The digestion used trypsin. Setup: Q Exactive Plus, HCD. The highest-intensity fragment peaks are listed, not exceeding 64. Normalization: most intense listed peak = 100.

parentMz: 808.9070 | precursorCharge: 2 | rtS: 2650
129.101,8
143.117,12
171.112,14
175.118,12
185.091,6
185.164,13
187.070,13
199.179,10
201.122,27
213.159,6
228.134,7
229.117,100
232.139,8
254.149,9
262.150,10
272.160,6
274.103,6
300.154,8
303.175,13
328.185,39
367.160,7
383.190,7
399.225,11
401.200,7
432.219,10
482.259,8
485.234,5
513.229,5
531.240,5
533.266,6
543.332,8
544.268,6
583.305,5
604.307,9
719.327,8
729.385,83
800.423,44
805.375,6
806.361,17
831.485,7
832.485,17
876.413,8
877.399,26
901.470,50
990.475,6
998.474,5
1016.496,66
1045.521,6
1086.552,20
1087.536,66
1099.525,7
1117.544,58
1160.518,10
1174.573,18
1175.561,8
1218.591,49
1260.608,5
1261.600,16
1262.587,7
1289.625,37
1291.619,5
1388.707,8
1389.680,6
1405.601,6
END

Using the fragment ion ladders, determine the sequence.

The 2+ precursor at m/z 808.9070 corresponds to a neutral mass of 1615.799 Da.

Reading the y ions from the C-terminus, with water plus a proton (19.018) as the start:
y1 175.118: +156.100 = R
y2 303.175: +128.057 = Q
y3 432.219: +129.044 = E
y(n) 729.385: +297.166 = a gap (residues unknown)
y(n) 800.423: +71.038 = A
y(n) 901.470: +101.047 = T
y(n) 1016.496: +115.026 = a mass that would fit D
y(n) 1117.544: +101.048 = T
y(n) 1218.591: +101.047 = T
y(n) 1289.625: +71.034 = A
y(n) 1388.707: +99.082 = V
What remains between the final y ion and the whole peptide (MH+)? 228.10 = a gap that may be D + L/I, or E + V, or M + P, or N + N (this step gives no order)

Series: b; read from: N-terminus; start: a proton (1.007):
b2 229.117: +228.110 = a gap that may be D + L/I, or E + V, or M + P (this step gives no order)
b3 328.185: +99.068 = V
b4 399.225: +71.040 = A

Result: {228.110}VATT{115.026}TA{297.166}EQR, incomplete where a mass is shown.

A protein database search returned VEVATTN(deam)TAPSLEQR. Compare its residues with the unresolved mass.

The gap of 228.110 is VE, calculated 228.111.
The gap of 115.026 is N(deam), calculated 115.027.
The gap of 297.166 is PSL, calculated 297.169.
Whole peptide: calculated 1615.805 Da, measured 1615.799.

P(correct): 99%
Interpreted peaks: 229.117 (b2) | 729.385 (y6) | 1016.496 (y9) | 1117.544 (y10) | 901.470 (y8) | 1218.591 (y11) | 800.423 (y7) | 328.185 (b3) | 1289.625 (y12) | 201.122 (a2) | 171.112 (internal VA) | 303.175 (y2) | 175.118 (y1) | 143.117 (internal VA-CO) | 399.225 (b4) | 432.219 (y3) | 254.149 (internal VAT-H2O) | 300.154 (internal EVA) | 1388.707 (y13) | 482.259 (b5-H2O) | 401.200 (internal EVAT) | 1099.525 (y10-H2O) | 185.091 (internal PS) | 272.160 (internal VAT) | 583.305 (b6-H2O)